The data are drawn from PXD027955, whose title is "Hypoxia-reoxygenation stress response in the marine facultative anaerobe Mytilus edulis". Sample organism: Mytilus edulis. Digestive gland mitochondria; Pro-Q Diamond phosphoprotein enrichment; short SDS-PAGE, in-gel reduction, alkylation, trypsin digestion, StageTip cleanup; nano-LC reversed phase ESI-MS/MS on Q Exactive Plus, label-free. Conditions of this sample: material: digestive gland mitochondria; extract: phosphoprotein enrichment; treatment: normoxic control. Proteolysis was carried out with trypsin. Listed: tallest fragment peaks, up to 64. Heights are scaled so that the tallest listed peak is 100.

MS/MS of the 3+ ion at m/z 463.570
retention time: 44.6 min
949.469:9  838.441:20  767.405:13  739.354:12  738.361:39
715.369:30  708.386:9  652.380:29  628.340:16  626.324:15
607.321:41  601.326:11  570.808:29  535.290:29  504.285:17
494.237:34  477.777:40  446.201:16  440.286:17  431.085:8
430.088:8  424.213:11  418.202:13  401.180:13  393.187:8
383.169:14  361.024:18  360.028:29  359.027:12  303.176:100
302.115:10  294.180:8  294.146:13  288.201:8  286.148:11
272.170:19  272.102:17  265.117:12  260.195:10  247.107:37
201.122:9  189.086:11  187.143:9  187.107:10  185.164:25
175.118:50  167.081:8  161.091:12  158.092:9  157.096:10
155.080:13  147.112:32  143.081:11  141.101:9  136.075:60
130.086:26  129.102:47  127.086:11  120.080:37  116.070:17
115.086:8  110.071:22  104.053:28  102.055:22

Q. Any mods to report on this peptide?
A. Yes. Mods: oxidation on M1.

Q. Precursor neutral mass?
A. The calculation (m/z − 1.00728) × 3 returns 1387.688 Da.

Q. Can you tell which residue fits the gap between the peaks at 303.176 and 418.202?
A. With a residue mass of 115.027, aspartate (D) matches the gap of 115.026.

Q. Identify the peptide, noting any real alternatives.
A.
- M(ox)TADGRLPIDQR	almost certain, 99%

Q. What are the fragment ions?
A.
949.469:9 [?]  838.441:20 [?]  767.405:13 [?]  739.354:12 [?]  738.361:39 [?]
715.369:30 [?]  708.386:9 [?]  652.380:29 [?]  628.340:16 [y5]  626.324:15 [?]
607.321:41 [?]  601.326:11 [?]  570.808:29 [y10++]  535.290:29 [y9++]  504.285:17 [?]
494.237:34 [?]  477.777:40 [y8++]  446.201:16 [?]  440.286:17 [?]  431.085:8 [?]
430.088:8 [?]  424.213:11 [?]  418.202:13 [y3]  401.180:13 [y3-NH3]  393.187:8 [?]
383.169:14 [?]  361.024:18 [?]  360.028:29 [?]  359.027:12 [?]  303.176:100 [y2]
302.115:10 [b3-H2O]  294.180:8 [?]  294.146:13 [?]  288.201:8 [?]  286.148:11 [y2-NH3]
272.170:19 [?]  272.102:17 [?]  265.117:12 [?]  260.195:10 [?]  247.107:37 [?]
201.122:9 [?]  189.086:11 [?]  187.143:9 [?]  187.107:10 [?]  185.164:25 [?]
175.118:50 [y1]  167.081:8 [?]  161.091:12 [?]  158.092:9 [y1-NH3]  157.096:10 [?]
155.080:13 [?]  147.112:32 [?]  143.081:11 [?]  141.101:9 [?]  136.075:60 [?]
130.086:26 [?]  129.102:47 [?]  127.086:11 [?]  120.080:37 [?]  116.070:17 [?]
115.086:8 [?]  110.071:22 [?]  104.053:28 [imm M]  102.055:22 [?]

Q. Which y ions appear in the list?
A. y1, y2, y3, y5, y8, y9 and y10.

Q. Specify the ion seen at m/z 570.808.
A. m/z 570.808 = y10++; the last 10 residues (ADGRLPIDQR), charge 2+.

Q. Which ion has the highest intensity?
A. m/z 303.176 represents y2, namely the last 2 residues (QR), charge 1+.

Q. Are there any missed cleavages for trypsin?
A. 1: after R6.